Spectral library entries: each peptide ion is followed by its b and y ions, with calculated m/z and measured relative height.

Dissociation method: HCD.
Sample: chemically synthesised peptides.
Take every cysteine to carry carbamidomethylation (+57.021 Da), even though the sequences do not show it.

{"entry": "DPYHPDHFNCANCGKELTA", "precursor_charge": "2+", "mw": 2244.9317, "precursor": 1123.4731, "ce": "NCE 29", "ions": [[513.209, 34, "b4"], [561.324, 6, "y5"], [610.262, 8, "b5"], [725.289, 14, "b6"], [814.804, 8, "b13^2"], [862.348, 11, "b7"], [867.372, 15, "y15^2"], [907.362, 23, "b15^2"], [935.902, 24, "y16^2"], [971.883, 45, "b16^2"], [1009.416, 8, "b8"], [1017.433, 12, "y17^2"], [1028.425, 32, "b17^2"], [1065.960, 100, "y18^2"], [1078.949, 24, "b18^2"]]}

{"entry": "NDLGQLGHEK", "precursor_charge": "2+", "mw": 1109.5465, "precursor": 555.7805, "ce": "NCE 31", "ions": [[147.113, 13, "y1"], [230.077, 80, "b2"], [276.155, 10, "y2"], [343.161, 37, "b3"], [356.193, 1, "y6^2"], [384.704, 6, "y7^2"], [400.183, 6, "b4"], [413.214, 9, "y3"], [441.246, 27, "y8^2"], [470.236, 31, "y4"], [498.759, 16, "y9^2"], [528.241, 7, "b5"], [583.320, 25, "y5"], [641.325, 3, "b6"], [711.378, 10, "y6"], [768.400, 100, "y7"], [835.406, 4, "b8"], [881.484, 41, "y8"], [964.448, 3, "b9"], [996.511, 5, "y9"]]}

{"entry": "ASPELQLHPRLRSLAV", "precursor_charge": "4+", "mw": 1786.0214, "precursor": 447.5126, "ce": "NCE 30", "ions": [[118.086, 5, "y1"], [159.076, 28, "b2"], [189.123, 2, "y2"], [350.217, 1, "y9^3"], [387.912, 1, "y10^3"], [430.598, 1, "y11^3"], [456.293, 37, "y8^2"], [511.307, 6, "y13^3"], [524.822, 23, "y9^2"], [543.658, 100, "y14^3"], [572.669, 3, "y15^3"], [581.364, 27, "y10^2"], [645.394, 42, "y11^2"], [658.425, 2, "y6"], [699.902, 1, "b12^2"], [701.936, 93, "y12^2"], [766.457, 76, "y13^2"]]}